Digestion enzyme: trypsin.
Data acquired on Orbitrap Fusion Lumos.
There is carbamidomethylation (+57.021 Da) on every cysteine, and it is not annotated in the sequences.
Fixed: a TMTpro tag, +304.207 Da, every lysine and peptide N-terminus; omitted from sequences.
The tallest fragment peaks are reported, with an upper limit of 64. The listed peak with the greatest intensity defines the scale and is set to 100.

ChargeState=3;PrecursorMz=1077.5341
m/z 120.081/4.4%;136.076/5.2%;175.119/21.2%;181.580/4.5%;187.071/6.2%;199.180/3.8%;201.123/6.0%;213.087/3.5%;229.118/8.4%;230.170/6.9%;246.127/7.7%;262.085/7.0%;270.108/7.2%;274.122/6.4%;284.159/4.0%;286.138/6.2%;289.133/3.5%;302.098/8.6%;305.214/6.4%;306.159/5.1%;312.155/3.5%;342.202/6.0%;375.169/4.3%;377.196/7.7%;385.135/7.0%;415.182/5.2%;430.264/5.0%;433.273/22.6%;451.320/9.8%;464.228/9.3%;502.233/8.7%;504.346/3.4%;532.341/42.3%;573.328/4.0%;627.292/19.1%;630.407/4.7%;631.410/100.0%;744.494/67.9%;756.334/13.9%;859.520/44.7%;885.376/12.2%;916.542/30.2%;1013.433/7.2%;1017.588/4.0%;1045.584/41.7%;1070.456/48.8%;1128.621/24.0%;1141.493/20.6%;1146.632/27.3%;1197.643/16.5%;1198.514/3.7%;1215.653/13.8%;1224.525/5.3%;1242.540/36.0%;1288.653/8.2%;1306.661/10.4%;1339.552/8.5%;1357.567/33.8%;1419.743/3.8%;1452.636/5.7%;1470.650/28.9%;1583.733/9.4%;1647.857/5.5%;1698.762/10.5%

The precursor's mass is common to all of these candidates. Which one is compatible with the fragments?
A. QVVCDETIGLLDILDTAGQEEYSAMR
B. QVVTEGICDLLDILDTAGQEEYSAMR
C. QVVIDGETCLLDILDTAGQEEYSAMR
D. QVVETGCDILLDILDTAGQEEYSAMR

Answer: C
Counting the matched b and y ions gives 21 for A, 21 for B, 26 for C and 21 for D.

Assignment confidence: 99%
Fragment ions: 631.41 is b3 | 744.49 is b4 | 1070.46 is y9 | 859.52 is b5 | 532.34 is b2 | 1045.58 is b7 | 1242.54 is y11 | 1357.57 is y12 | 916.54 is b6 | 1470.65 is y13 | 1146.63 is b8 | 1128.62 is b8-H2O | 433.27 is b1 | 175.12 is y1 | 1141.49 is y10 | 627.29 is y5 | 756.33 is y6 | 885.38 is y7 | 1698.76 is y15 | 1306.66 is b9 | 1583.73 is y14 | 464.23 is y4 | 502.23 is int(CLLD) | 302.10 is int(DGE) | 1339.55 is y12-H2O | 229.12 is int(ID) | 1288.65 is b9-H2O | 246.13 is int(CL-CO) | 377.20 is y3 | 1013.43 is y8 | 262.09 is int(TC) | 274.12 is int(CL) | 305.21 is tag ion | 187.07 is int(GE) | 286.14 is int(IDG) | 342.20 is int(LLD) | 201.12 is int(ID-CO) | 1452.64 is y13-H2O | 1647.86 is b12 | 1224.53 is y11-H2O | 415.18 is int(IDGE) | 136.08 is imm Y | 306.16 is y2 | 375.17 is int(TCL) | 1017.59 is a7 | 1419.74 is b10 | 289.13 is y2-NH3 | 504.35 is a2